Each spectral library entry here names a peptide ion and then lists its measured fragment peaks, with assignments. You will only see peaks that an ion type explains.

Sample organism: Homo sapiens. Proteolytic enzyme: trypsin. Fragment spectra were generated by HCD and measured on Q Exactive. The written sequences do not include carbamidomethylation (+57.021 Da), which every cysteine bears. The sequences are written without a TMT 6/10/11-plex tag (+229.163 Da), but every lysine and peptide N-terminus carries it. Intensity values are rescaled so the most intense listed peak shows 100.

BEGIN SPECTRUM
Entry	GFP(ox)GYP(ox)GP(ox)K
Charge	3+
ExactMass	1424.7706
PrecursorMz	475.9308
120.0809 = 2% "immonium F"; 136.0756 = 100% "immonium Y";
143.0814 = 32% "int P(ox)G-CO"; 171.0762 = 26% "int P(ox)G";
230.1700 = 48% "cleaved tag"; 245.1651 = 37% "y2^2+";
259.1964 = 4% "a1"; 273.6758 = 3% "y3^2+";
287.1913 = 21% "b1"; 330.1996 = 11% "y4^2+";
376.2753 = 16% "y1"; 406.2646 = 22% "a2";
434.2596 = 44% "b2"; 471.3124 = 2% "y2-H2O";
489.3230 = 39% "y2"; 528.3343 = 3% "y3-H2O";
546.3445 = 30% "y3"; 547.3071 = 9% "b3";
576.3339 = 12% "a4"; 604.3288 = 52% "b4";
641.3821 = 2% "y4-H2O"; 659.3918 = 18% "y4";
739.3965 = 24% "a5"; 767.3918 = 6% "b5"
END SPECTRUM
Probability: 0.90

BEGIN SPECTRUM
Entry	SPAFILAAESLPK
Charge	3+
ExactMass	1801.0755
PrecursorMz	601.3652
102.0552 = 4% "immonium E"; 115.0867 = 6% "int AA-CO";
120.0808 = 21% "immonium F"; 143.0813 = 6% "int AA";
157.1334 = 3% "int LA-CO"; 183.1488 = 4% "int LP-CO";
185.1282 = 5% "int LA"; 201.0867 = 6% "int AE";
211.1437 = 3% "int LP"; 230.1698 = 39% "cleaved tag";
237.1675 = 7% "y2^2+"; 289.2067 = 3% "a1";
317.2017 = 17% "b1"; 376.2749 = 35% "y1";
473.3275 = 100% "y2"; 485.2913 = 12% "b3";
586.4120 = 4% "y3"; 604.3641 = 6% "a4";
632.3593 = 58% "b4"; 673.4438 = 5% "y4";
717.4474 = 5% "a5"; 745.4426 = 58% "b5";
858.5266 = 10% "b6"; 929.5638 = 5% "b7"
END SPECTRUM
Probability: 0.99

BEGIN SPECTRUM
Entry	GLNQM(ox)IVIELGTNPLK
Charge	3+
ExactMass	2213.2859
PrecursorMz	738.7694
101.0712 = 8% "immonium Q"; 230.1698 = 64% "cleaved tag";
293.7092 = 13% "y3^2+"; 376.2749 = 94% "y1";
386.2036 = 8% "int LGTN"; 400.2748 = 9% "b2";
455.2878 = 6% "int IVIE"; 489.3589 = 26% "y2";
514.3179 = 13% "b3"; 586.4114 = 100% "y3";
642.3760 = 46% "b4"; 700.4539 = 15% "y4";
725.4127 = 15% "b5-CH4SO"; 789.4108 = 56% "b5";
801.4997 = 9% "y5"; 838.4963 = 11% "b6-CH4SO";
840.5106 = 6% "y6-H2O"; 858.5221 = 16% "y6";
902.4946 = 34% "b6"; 937.5649 = 10% "b7-CH4SO";
1001.5645 = 18% "b7"
END SPECTRUM
Probability: 0.99